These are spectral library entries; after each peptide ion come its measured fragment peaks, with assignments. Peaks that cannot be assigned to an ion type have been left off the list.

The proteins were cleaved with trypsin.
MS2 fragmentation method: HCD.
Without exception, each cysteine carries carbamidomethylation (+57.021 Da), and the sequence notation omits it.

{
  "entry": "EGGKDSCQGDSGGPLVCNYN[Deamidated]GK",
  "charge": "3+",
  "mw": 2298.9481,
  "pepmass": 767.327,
  "peakList": [[129.10, 375, "y1-H2O"], [130.09, 51, "y1-NH3"], [133.04, 128, "imm C(cam)"], [136.08, 99, "imm Y"], [147.11, 125, "y1"], [155.08, 52, "internal GP"], [169.06, 33, "b2-H2O"], [183.15, 222, "internal PL-CO"], [186.12, 52, "y2-H2O"], [202.08, 34, "internal SGG"], [204.13, 313, "y2"], [211.14, 151, "internal PL"], [212.10, 41, "internal GGP"], [216.10, 31, "a3"], [244.13, 38, "internal KD"], [268.17, 43, "internal GPL"], [275.08, 53, "internal CN"], [301.11, 46, "internal QGD"], [319.16, 394, "y3"], [438.15, 32, "internal CNY"], [451.18, 36, "b9-H2O²⁺"], [469.20, 125, "b5-H2O"], [482.22, 154, "y4"], [533.26, 550, "y9²⁺"], [552.21, 98, "b11-H2O²⁺"], [553.17, 127, "internal CNYN[Deamidated]"], [556.24, 110, "b6-H2O"], [561.76, 128, "y10²⁺"], [596.26, 235, "y5"], [609.22, 32, "b13-H2O²⁺"], [618.23, 32, "b13²⁺"], [714.30, 46, "b15-H2O²⁺"], [716.27, 139, "b7-H2O"], [734.27, 49, "b7"], [739.28, 132, "y6-NH3"], [756.30, 999, "y6"], [844.33, 117, "b8-H2O"], [855.37, 717, "y7"], [901.35, 52, "b9-H2O"], [968.45, 234, "y8"], [1016.38, 112, "b10-H2O"], [1034.38, 106, "b10"], [1065.50, 507, "y9"], [1122.52, 154, "y10"], [1179.55, 163, "y11"], [1217.45, 184, "b13-H2O"], [1235.45, 177, "b13"], [1266.57, 156, "y12"], [1438.61, 50, "y14"]]
}
Confidence: very strong

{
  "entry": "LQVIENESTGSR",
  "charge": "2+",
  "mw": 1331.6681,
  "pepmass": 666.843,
  "peakList": [[175.12, 97, "y1"], [185.16, 84, "internal VI-CO"], [200.14, 96, "internal QV-CO"], [213.16, 68, "internal VI"], [214.15, 28, "a2"], [215.14, 55, "internal IE-CO"], [225.12, 193, "b2-NH3"], [228.14, 87, "internal QV"], [242.15, 999, "b2"], [243.13, 61, "internal IE"], [319.17, 54, "y3"], [324.19, 23, "b3-NH3"], [341.22, 393, "b3"], [420.22, 26, "y4"], [454.30, 23, "b4"], [486.22, 46, "internal IENE"], [507.25, 124, "y5"], [601.30, 77, "y11-H2O²⁺"], [636.30, 71, "y6"], [657.83, 192, "precursor-H2O²⁺"], [750.34, 274, "y7"], [861.36, 27, "y8-H2O"], [879.38, 551, "y8"], [992.46, 710, "y9"], [1073.52, 27, "y10-H2O"], [1074.50, 43, "y10-NH3"], [1091.53, 945, "y10"], [1202.57, 69, "y11-NH3"]]
}
Confidence: very strong

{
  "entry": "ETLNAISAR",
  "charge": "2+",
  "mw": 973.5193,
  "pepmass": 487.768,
  "peakList": [[158.09, 77, "y1-NH3"], [173.13, 29, "internal IS-CO"], [175.12, 374, "y1"], [183.11, 82, "internal IS-H2O"], [186.09, 45, "internal NA"], [187.14, 92, "internal TL-CO"], [197.13, 78, "internal TL-H2O"], [201.12, 41, "internal IS"], [203.10, 142, "a2"], [213.09, 362, "b2-H2O"], [215.14, 49, "internal TL"], [228.13, 208, "internal LN"], [231.10, 164, "b2"], [246.16, 83, "y2"], [299.17, 81, "internal LNA"], [316.16, 79, "y3-NH3"], [326.17, 133, "b3-H2O"], [333.19, 815, "y3"], [440.22, 138, "b4-H2O"], [446.27, 708, "y4"], [511.25, 286, "b5-H2O"], [517.31, 641, "y5"], [529.26, 25, "b5"], [614.33, 214, "y6-NH3"], [631.35, 999, "y6"], [727.41, 43, "y7-NH3"], [744.44, 510, "y7"], [845.48, 26, "y8"]]
}
Confidence: very strong